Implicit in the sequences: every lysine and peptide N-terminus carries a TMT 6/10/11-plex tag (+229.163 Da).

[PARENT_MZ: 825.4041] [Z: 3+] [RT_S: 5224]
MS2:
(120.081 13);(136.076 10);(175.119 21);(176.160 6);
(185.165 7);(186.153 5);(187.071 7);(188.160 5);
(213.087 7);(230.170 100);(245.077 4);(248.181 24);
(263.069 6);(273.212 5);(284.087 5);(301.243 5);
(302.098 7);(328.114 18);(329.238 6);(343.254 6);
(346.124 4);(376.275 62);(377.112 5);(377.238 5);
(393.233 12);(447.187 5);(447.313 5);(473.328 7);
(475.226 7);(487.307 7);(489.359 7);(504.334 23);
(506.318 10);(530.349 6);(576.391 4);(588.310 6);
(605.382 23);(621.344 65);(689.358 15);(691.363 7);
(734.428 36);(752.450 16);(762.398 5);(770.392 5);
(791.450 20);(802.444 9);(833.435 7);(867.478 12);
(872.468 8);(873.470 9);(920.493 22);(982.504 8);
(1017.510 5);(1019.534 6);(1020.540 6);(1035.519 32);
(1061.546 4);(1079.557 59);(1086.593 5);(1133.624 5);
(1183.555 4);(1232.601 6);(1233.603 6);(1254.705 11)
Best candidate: YLDIGEDM[Oxidation]NVPDDFTQK [90%]
Precursor mass error: -7.4 ppm; Intensity explained: 71%; Backbone bonds with an ion: 14 of 16; From protein: GH25190p (SCaMC, Q8MR46); Protein's organism: Drosophila melanogaster; Precursor neutral mass: 2473.190 Da; Residues the ladder does not order: M8-V10
Marked peaks: 120.081 (F immonium), 136.076 (Y immonium), 187.071 (GE internal), 213.087 (PD internal), 230.170 (intact tag), 245.077 (ED internal), 263.069 (DM[Oxidation] internal), 284.087 (GED-H2O internal), 302.098 (GED internal), 328.114 (PDD internal), 376.275 (y1), 377.112 (DM[Oxidation]N internal), 393.233 (b1), 487.307 (y2-NH3), 504.334 (y2), 506.318 (b2), 605.382 (y3), 621.344 (b3), 734.428 (b4), 752.450 (y4), 791.450 (b5), 867.478 (y5), 920.493 (b6), 982.504 (y6), 1017.510 (b7-H2O), 1035.519 (b7), 1061.546 (y7-H2O), 1079.557 (y7), 1232.601 (b9-CH4SO), 1233.603 (b9-CH4SO isotope)

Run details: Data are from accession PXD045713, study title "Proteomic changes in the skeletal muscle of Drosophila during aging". The sample was taken from Drosophila melanogaster. The sample: run type: fraction series; strain: w1118; material: thorax (skeletal muscle), male; mixed conditions: age 1 week and 8 weeks; fraction: 11. Proteolysis was carried out with trypsin. Instrument: Orbitrap Fusion; fragmentation: HCD.